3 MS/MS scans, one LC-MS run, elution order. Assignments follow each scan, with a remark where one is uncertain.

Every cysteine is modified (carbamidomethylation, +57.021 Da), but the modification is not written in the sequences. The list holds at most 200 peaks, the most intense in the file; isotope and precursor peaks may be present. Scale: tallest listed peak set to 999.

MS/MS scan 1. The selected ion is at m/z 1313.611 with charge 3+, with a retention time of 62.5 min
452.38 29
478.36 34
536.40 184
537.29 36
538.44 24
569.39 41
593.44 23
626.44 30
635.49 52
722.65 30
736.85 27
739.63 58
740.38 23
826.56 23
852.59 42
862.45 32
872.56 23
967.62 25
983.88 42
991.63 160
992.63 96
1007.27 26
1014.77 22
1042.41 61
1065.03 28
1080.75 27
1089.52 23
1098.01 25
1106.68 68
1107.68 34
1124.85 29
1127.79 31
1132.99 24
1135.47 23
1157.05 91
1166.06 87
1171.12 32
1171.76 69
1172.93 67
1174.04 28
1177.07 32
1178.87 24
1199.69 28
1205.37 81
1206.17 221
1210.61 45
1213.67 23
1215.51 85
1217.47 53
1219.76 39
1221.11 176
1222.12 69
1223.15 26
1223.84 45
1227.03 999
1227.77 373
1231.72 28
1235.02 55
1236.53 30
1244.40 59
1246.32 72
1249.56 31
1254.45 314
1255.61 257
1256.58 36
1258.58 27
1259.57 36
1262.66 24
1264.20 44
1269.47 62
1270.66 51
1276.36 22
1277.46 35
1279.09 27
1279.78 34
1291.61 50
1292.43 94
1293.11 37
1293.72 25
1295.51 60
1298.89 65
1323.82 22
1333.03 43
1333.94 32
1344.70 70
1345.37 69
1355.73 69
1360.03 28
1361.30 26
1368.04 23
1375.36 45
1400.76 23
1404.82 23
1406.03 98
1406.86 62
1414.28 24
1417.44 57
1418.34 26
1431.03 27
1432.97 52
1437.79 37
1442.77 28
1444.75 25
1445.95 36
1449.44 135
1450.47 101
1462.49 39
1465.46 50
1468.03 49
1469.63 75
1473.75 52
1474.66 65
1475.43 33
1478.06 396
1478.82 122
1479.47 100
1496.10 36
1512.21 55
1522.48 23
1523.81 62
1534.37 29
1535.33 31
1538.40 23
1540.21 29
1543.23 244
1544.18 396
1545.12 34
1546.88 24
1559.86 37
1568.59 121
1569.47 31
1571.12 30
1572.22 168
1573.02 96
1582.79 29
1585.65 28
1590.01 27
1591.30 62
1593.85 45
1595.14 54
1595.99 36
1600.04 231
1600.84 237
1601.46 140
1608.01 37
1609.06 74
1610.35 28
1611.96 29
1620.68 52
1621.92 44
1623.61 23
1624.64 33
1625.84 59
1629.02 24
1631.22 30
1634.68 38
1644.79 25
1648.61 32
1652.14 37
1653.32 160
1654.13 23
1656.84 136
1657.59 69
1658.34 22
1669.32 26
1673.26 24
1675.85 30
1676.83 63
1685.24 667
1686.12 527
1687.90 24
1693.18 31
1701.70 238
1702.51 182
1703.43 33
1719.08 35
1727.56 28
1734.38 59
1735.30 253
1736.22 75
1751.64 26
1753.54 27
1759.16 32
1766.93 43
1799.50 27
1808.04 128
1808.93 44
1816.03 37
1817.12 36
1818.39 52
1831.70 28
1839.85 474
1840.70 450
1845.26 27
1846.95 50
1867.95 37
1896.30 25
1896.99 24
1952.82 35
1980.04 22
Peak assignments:
| m/z | ion |
|---|---|
| 536.40 | y4 |
| 1254.45 | y20^2+ |
| 1406.03 | y23^2+ +TSD |
| 1449.44 | y24^2+ +S |
| 1478.06 | y25^2+ +G |
| 1600.04 | y27^2+ +IM |
| 1656.84 | y28^2+ +I |
| 1685.24 | y29^2+ +G |
| 1735.30 | y30^2+ +V |
| 1839.85 | y32^2+ +PL |
| 1227.03 | y32^3+ |
| 569.39 | b5 |
| 626.44 | b6 +G |
| 852.59 | b8 +II |
| 1846.95 | b17 |
| 1701.70 | b30^2+ |
| 537.29 | y4 M+1 |
Putative IDs:
* MQPLVGIIMGSTSDWETM(+15.99)KHACDILDELN(+0.98)VPYEK with an M+1 precursor 90%
Matched intensity: 29%
Taxon: Bacillus subtilis
Order not shown by the fragments: M1-Q2, P3-L4, T12-D14, W15-T17, M18-V30, P31-K34

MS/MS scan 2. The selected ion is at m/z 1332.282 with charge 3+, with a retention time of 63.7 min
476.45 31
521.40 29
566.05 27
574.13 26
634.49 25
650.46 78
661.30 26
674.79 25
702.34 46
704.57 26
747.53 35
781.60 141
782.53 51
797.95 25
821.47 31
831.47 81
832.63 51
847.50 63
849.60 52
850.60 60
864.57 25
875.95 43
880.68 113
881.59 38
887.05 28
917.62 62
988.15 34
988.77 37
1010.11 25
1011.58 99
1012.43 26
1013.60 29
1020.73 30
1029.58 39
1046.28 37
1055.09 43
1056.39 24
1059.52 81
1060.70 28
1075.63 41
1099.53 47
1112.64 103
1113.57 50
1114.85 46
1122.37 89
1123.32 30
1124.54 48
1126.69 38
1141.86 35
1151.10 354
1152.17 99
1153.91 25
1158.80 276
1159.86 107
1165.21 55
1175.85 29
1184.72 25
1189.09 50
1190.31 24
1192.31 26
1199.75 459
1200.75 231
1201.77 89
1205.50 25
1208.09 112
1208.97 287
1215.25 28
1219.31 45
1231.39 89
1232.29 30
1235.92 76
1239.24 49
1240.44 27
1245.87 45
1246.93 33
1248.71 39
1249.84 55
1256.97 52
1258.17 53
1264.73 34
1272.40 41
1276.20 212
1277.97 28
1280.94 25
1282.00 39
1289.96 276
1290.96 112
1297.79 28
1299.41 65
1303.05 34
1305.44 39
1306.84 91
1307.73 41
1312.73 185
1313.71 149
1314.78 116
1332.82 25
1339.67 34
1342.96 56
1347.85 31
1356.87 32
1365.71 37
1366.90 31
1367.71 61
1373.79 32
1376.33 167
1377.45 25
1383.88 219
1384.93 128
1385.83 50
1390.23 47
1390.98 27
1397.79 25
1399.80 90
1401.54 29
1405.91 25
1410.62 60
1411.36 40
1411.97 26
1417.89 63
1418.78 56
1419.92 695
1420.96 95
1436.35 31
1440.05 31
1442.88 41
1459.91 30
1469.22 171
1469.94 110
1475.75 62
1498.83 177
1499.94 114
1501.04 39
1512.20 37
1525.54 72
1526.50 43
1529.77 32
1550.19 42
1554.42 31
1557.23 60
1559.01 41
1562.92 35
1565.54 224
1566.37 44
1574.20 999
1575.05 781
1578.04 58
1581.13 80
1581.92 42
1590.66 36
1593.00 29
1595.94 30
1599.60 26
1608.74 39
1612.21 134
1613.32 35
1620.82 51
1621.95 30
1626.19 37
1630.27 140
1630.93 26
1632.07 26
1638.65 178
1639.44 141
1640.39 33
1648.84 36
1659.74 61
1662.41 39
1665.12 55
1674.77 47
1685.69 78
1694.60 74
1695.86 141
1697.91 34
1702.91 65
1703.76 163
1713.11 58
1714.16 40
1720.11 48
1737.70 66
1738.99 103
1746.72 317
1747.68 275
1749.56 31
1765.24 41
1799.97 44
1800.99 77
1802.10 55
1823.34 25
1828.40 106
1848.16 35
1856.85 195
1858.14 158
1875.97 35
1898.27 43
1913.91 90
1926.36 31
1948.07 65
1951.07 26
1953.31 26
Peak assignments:
| m/z | ion |
|---|---|
| 521.40 | y5 |
| 650.46 | y6 +E |
| 781.60 | y7 +M |
| 880.68 | y8 +V |
| 1011.58 | y9 +M |
| 1112.64 | y10 +T |
| 1199.75 | y11 +S |
| 1312.73 | y12 +L |
| 1383.88 | y13 +A |
| 1498.83 | y14 +D |
| 1799.97 | y17 +STI |
| 1151.10 | y22^2+ |
| 1208.09 | y23^2+ +N |
| 1289.96 | y24^2+ +Y |
| 1574.20 | y30^2+ |
| 1638.65 | y31^2+ +E |
| 1746.72 | y33^2+ +SE |
| 849.60 | b8 |
| 1158.80 | b11 +PLV |
| 1245.87 | b12 +S |
| 1417.89 | b14 +GD |
| 1306.84 | b25^2+ |
| 831.47 | b8-18 |
| 1399.80 | b14-18 |
| 1562.92 | b15-18 |
| 782.53 | y7 M+1 |
| 832.63 | b8-18 M+1 |
| 881.59 | y8 M+1 |
| 1012.43 | y9 M+1 |
| 1113.57 | y10 M+1 |
| 1159.86 | b11 M+1 |
| 1200.75 | y11 M+1 |
| 1246.93 | b12 M+1 |
| 1313.71 | y12 M+1 |
| 1384.93 | y13 M+1 |
| 1418.78 | b14 M+1 |
| 1499.94 | y14 M+1 |
Putative IDs:
* GILGYSEEPLVSGDYNGNKN(+0.98)SSTIDALSTMVMEGSMVK 40%
* GILGYSEEPLVSGDYNGN(+0.98)KNSSTIDALSTMVMEGSMVK 35%
* GILGYSEEPLVSGDYN(+0.98)GNKNSSTIDALSTMVMEGSMVK 15%
Taxon: Bacillus subtilis

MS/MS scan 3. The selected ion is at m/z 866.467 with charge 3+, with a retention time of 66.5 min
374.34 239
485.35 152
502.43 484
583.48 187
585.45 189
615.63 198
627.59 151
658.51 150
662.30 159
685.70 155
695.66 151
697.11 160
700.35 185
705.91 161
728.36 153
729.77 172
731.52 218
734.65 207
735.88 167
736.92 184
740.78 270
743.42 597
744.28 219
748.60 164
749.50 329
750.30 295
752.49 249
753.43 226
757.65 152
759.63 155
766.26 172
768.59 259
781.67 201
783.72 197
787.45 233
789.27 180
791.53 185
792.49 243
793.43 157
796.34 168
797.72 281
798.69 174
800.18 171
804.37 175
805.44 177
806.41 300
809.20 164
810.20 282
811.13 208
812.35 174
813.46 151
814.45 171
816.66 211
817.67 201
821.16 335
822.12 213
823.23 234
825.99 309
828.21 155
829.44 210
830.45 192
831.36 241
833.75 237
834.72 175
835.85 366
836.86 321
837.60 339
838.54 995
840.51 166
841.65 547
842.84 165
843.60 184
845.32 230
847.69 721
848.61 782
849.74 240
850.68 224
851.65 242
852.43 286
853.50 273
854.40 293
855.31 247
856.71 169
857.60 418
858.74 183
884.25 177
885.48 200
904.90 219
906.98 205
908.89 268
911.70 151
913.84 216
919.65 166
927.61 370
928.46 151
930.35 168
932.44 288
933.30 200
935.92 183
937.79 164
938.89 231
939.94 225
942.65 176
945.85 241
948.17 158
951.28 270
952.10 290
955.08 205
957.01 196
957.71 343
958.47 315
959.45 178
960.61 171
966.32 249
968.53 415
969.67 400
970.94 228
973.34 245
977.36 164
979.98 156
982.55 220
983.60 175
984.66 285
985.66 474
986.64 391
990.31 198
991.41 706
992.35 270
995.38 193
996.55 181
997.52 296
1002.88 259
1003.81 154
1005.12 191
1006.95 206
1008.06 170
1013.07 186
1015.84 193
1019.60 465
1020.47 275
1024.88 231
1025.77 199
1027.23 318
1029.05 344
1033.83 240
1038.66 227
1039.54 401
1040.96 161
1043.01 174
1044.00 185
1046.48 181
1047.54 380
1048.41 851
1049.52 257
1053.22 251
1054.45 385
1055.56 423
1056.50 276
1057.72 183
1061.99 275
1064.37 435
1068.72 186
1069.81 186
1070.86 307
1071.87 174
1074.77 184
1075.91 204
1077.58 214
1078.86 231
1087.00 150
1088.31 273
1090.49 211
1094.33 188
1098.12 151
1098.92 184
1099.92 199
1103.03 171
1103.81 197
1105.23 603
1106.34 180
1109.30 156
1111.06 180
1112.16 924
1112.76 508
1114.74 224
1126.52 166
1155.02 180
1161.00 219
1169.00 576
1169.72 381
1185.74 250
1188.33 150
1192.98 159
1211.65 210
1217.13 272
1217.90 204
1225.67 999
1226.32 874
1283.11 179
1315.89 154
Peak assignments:
| m/z | ion |
|---|---|
| 374.34 | y3 +NLK |
| 502.43 | y4 +Q |
| 743.42 | y6 +QL |
| 857.60 | y7 +N |
| 985.66 | y8 +Q |
| 835.85 | y14^2+ |
| 1192.98 | y21^2+ |
| 1169.72 | b11 |
| 585.45 | b11^2+ |
| 685.70 | b13^2+ +IS |
| 806.41 | b15^2+ +EI |
| 1048.41 | b19^2+ |
| 1112.16 | b20^2+ +Q |
| 1225.67 | b22^2+ +NL |
| 1038.66 | b10-18 |
| 927.61 | b9 or b17^2+ |
| 744.28 | y6 M+1 |
| 858.74 | y7 M+1 |
Putative IDs:
* LVLSKEGAEQ(+0.98)IISEIQNQLQNLK with an M+1 precursor 40%
* LVLSKEGAEQIISEIQ(+0.98)NQLQNLK with an M+1 precursor 20%
* LVLSKEGAEQ(+0.98)IISEIQ(+0.98)NQLQNLK 15%

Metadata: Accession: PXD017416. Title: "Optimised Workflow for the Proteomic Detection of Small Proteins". The sample analysed here came from Bacillus subtilis subsp. subtilis str. 168. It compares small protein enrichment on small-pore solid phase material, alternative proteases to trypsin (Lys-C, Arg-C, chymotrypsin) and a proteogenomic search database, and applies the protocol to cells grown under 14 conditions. The sample: strain: 168 trp+; material: cells (intracellular proteins); extract: Arg-C digest; method: LTQ Orbitrap Elite, CID. enzyme=trypsin. MS/MS fragmentation: CID. Fragments were measured at unit resolution, so match them within 0.5 m/z.